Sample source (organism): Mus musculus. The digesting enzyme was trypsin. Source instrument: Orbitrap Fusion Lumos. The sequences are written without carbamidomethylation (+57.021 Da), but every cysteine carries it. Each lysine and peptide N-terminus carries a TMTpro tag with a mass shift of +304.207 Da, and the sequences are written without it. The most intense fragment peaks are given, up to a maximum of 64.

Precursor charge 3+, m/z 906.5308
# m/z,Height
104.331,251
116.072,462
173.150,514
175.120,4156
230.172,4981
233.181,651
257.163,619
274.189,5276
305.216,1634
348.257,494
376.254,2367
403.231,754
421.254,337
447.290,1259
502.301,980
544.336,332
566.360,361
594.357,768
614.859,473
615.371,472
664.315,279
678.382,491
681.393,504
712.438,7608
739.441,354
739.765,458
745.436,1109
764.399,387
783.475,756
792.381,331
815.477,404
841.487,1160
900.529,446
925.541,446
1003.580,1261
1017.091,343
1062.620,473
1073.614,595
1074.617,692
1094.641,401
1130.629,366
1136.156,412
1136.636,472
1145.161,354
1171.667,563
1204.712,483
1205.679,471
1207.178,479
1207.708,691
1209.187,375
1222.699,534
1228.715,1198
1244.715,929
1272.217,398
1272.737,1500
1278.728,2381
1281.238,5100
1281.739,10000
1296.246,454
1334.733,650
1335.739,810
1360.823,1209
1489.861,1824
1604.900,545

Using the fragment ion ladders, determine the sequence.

Charge 3+ and m/z 906.5308 put the neutral mass of the precursor at 2716.571 Da.

y series (read from the C-terminus; start 19.018, water plus a proton):
y1 175.120: +156.102 = R
y2 274.189: +99.069 = V
y3 403.231: +129.042 = E
y4 502.301: +99.070 = V
y6 712.438: +210.137 = tentatively L/I + P, order unknown
y7 841.487: +129.049 = E
y9 1360.823: +519.336 = tentatively K(+304.21) + S, order unknown
y10 1489.861: +129.038 = E
y11 1604.900: +115.039 = D
Last y ion to whole peptide (MH+): 1112.68 = an unresolved gap

b series, read from the N-terminus, starting from a proton (1.007):
b1 376.254: +375.247 = A with the terminal +304.21
b2 447.290: +71.036 = A
b3 594.357: +147.067 = F
b4 681.393: +87.036 = S
b6 1228.715: +547.322 = tentatively D + K(+304.21), order unknown

From b 681.393, y 1604.900 and the neutral mass: 432.29 = K(+304.21)

From these steps alone: AAFSKDE<519.336>E<210.137>VEVR.

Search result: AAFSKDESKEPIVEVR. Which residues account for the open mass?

The gap of 519.336 is SK[TMTpro], calculated 519.334.
The gap of 210.137 is PI, calculated 210.137.
Its calculated mass is 2716.558 Da, and the precursor gives 2716.571.

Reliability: 99%
Explained peaks: 712.438 is y6 | 274.189 is y2 | 175.120 is y1 | 376.254 is b1 | 1489.861 is y10 | 305.216 is tag ion | 1003.580 is b10 2+ | 447.290 is b2 | 1360.823 is y9 | 1228.715 is b6 | 841.487 is y7 | 745.436 is y10 2+ | 502.301 is y4 | 594.357 is b3 | 403.231 is y3 | 257.163 is y2-NH3 | 1171.667 is y15 2+ | 1604.900 is y11 | 1222.699 is b14 2+ | 681.393 is b4 | 348.257 is a1 | 614.859 is b6 2+ | 1062.620 is y13 2+ | 900.529 is prec-H2O 3+ | 1136.156 is y14 2+ | 1272.217 is b15 2+ | 566.360 is a3